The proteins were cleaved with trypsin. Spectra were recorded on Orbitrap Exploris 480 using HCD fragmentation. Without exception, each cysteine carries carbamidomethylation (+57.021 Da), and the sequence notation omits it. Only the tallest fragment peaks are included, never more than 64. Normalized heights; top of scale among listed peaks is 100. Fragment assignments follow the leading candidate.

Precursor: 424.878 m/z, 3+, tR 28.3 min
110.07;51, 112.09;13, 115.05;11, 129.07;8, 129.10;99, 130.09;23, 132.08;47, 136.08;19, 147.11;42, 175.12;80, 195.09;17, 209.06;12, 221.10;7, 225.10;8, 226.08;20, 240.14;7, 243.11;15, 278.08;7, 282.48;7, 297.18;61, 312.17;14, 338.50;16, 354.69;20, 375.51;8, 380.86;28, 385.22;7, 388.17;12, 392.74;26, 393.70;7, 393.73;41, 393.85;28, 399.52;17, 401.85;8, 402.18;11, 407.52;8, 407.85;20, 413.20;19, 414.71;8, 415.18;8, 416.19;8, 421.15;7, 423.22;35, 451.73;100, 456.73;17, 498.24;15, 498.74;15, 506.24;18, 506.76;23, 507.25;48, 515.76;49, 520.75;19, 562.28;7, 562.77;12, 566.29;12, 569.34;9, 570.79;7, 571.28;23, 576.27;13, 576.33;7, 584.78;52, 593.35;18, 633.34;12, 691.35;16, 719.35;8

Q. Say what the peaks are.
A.
451.73  y7++
175.12  y1
297.18  y4++
110.07  Imm-H
515.76  y8++
507.25  y8-NH3++
423.22  y6++
571.28  y9-NH3++
506.76  y8-H2O++
354.69  y5++
226.08  b2-NH3
136.08  Imm-Y
593.35  y4
195.09  int. GH
691.35  y5-NH3
243.11  b2
112.09  Imm-R-NH3
225.10  b2-H2O
414.71  y6-NH3++
576.33  y4-NH3
570.79  y9-H2O++

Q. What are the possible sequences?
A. NQQGHDYVRR
Confidence in the match: 99%

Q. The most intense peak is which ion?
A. m/z 451.73: y7++, the last 7 residues (GHDYVRR), charge 2+.

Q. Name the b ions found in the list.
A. b2.

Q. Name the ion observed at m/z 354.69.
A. Identity of m/z 354.69: y5++ - the last 5 residues (DYVRR), charge 2+.

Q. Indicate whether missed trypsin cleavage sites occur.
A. 1, on the C-terminal side of R9.